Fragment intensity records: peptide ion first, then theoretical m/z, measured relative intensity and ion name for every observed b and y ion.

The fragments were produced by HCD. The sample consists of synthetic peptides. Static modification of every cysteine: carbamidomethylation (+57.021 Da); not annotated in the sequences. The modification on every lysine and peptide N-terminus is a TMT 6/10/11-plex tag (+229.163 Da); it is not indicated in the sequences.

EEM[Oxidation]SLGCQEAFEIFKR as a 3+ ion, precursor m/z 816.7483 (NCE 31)
-----
175.119,571 y1
359.213,428 b1
396.768,714 y4++
488.255,428 b2
534.824,143 y6++
570.342,999 y7++
698.893,143 y9++
722.323,143 b4
835.407,428 b5
863.961,428 y12++
892.428,285 b6
907.477,428 y13++
921.572,143 y5
980.995,285 y14++
1045.516,285 y15++
1052.459,143 b7
1068.640,285 y6
1137.563,428 b15++
1139.677,285 y7
1268.720,143 y8
1309.560,143 b9
-----

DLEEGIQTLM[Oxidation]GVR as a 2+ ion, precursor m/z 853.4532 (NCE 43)
-----
175.119,519 y1
274.187,70 y2
331.209,230 y3
345.197,999 b1
458.281,280 b2
587.324,450 b3
716.366,300 b4
773.388,869 b5
886.472,390 b6
1014.531,180 b7
1115.578,70 b8
1228.662,20 b9
-----

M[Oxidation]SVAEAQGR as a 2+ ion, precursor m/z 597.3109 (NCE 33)
-----
175.119,450 y1
232.140,80 y2
360.199,140 y3
377.206,250 b1
431.236,999 y4
464.238,90 b2
560.279,80 y5
563.306,120 b3
631.316,230 y6
634.343,120 b4
730.384,360 y7
763.386,460 b5
817.416,659 y8
834.423,200 b6
-----

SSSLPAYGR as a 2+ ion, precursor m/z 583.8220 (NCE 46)
-----
175.119,579 y1
232.140,150 y2
317.202,170 b1
395.204,90 y3
404.234,250 b2
466.241,40 y4
491.266,999 b3
563.294,380 y5
604.350,989 b4
676.378,70 y6
701.403,120 b5
763.410,50 y7
772.440,180 b6
850.442,80 y8
-----